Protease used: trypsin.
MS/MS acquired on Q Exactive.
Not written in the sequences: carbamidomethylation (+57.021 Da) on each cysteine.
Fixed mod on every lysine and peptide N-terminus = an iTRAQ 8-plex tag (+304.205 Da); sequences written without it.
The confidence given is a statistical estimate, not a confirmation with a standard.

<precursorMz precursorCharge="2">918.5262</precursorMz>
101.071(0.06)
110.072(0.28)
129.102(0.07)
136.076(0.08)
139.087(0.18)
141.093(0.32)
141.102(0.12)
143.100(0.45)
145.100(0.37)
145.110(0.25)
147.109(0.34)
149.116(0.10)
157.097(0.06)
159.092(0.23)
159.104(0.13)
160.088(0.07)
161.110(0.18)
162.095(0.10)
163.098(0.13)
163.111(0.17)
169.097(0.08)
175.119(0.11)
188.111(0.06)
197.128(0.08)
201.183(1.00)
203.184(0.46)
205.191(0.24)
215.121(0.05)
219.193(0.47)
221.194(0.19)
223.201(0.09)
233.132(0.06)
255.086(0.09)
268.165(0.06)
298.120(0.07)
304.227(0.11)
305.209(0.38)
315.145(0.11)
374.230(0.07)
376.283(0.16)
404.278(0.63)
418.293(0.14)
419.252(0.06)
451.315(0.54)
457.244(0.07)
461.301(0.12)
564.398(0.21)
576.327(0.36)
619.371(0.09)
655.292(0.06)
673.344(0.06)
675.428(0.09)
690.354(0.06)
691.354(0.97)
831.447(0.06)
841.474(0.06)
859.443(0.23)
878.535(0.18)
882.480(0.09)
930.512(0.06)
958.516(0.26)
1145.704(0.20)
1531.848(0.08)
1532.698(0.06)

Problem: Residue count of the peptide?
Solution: Peptide length = 11 residues.

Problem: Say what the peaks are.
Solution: 451.315 -> y1 +K; 564.398 -> y2 +L; 878.535 -> y4 +WQ; 1145.704 -> y7 +PAV; 404.278 -> b1 +V; 461.301 -> b2 +G; 576.327 -> b3 +D; 691.354 -> b4 +D; 859.443 -> b6 +PA; 958.516 -> b7 +V; 675.428 -> y3-NH3; 673.344 -> b4-H2O; 376.283 -> a1; 831.447 -> a6; 930.512 -> a7; 268.165 -> int(PAV); 101.071 -> imm(Q); 159.092 -> imm(W); 305.209 -> whole tag

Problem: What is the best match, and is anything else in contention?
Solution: VGDDPAVWQLK (prob. 99%)

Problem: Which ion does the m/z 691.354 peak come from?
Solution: At m/z 691.354: b4, corresponding to the first 4 residues (VGDD), charge 1+.

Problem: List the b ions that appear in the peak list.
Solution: b1, b2, b3, b4, b6 and b7.

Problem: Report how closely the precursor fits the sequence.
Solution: m/z (calc) = 918.5274; error = -1.3 ppm.